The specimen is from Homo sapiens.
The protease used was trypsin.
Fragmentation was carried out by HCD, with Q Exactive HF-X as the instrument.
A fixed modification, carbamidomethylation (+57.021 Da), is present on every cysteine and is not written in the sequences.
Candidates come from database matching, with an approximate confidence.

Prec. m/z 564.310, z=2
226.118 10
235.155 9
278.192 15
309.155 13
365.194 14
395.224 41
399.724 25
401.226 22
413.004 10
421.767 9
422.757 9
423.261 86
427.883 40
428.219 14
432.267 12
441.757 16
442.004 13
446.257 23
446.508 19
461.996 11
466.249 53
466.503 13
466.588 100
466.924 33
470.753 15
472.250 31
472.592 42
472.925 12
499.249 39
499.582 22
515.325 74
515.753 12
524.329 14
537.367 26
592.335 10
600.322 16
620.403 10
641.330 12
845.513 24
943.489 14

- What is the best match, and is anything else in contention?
  ALPQT[Phospho]PR[Label:13C(6)]PR[Label:13C(6)]
Est. probability: 0.99
Other possibilities: n/a

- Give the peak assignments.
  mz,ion
278.19,y2+
537.37,y4+
943.49,y7+
472.25,y7++
620.40,y5-H3PO4+
845.51,y7-H3PO4+
423.26,y7-H3PO4++
515.33,precursor-H3PO4++

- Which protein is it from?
  Serine/arginine repetitive matrix protein 2 (SRRM2, Q9UQ35), residues 1488 to 1496.